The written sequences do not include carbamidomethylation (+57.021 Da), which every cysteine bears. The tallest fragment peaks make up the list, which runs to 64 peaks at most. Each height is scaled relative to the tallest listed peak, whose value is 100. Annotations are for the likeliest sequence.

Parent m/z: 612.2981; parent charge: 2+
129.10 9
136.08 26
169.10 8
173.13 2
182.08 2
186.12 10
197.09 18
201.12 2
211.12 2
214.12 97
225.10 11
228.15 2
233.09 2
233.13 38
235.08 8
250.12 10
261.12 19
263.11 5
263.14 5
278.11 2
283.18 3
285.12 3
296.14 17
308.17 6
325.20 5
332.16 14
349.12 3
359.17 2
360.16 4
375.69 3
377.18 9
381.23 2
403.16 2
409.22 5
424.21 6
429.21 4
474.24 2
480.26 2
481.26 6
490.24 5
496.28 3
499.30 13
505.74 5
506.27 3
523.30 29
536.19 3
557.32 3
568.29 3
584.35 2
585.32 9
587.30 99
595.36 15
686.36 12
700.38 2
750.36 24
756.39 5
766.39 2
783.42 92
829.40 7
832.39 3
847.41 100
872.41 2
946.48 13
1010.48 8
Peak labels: {"y2+": 263.11, "y4+": 490.24, "y5+": 587.30, "y6+": 750.36, "y6++": 375.69, "y7+": 847.41, "y7++": 424.21, "y8+": 1010.48, "y8++": 505.74, "b2+": 214.12, "b3+": 377.18, "b4+": 474.24, "y5-CH4SO+": 523.30, "y6-CH4SO+": 686.36, "y7-CH4SO+": 783.42, "y8-CH4SO+": 946.48, "b2-NH3+": 197.09, "b3-H2O+": 359.17, "b3-NH3+": 360.16, "a2+": 186.12, "internal-PA": 169.10, "internal-AR": 228.15, "internal-YP-CO": 233.13, "internal-NY-CO": 250.12, "internal-YP": 261.12, "internal-NY": 278.11, "internal-PAR": 325.20, "internal-YPA": 332.16, "internal-PYPA": 429.21, "internal-PYPAR": 585.32, "immonium Y": 136.08}
Suggested sequence: VNYPYPARPM(+15.99)
Estimated probability: 99%
PTMs: oxidation on M10; Calculated mass: 1222.5805 Da; Precursor error: +1.0 ppm; From protein: ATP synthase F(0) complex subunit B2, mitochondrial (asb-2, Q19126); Protein's organism: Caenorhabditis elegans; Observed mass: 1222.582 Da; Cleavage: one end was not made by the enzyme; Residues the ladder does not order: V1-N2, A7-R8, P9-M10

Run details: The sample was sourced from Caenorhabditis elegans. The sample: strain: syp-4::ha(ie29); gfp::cosa-1(meIs8); genotype: HA-tagged SYP-4, GFP-tagged COSA-1; material: meiotic nuclei from germline; time: young adult (48 hours after L1); medium: peptone-enriched nematode growth medium with E. coli OP50; treatment: bait: anti-HA antibody (SYP-4::HA); extract: anti-HA immunoprecipitation, in-gel digestion. The digest was prepared with chymotrypsin.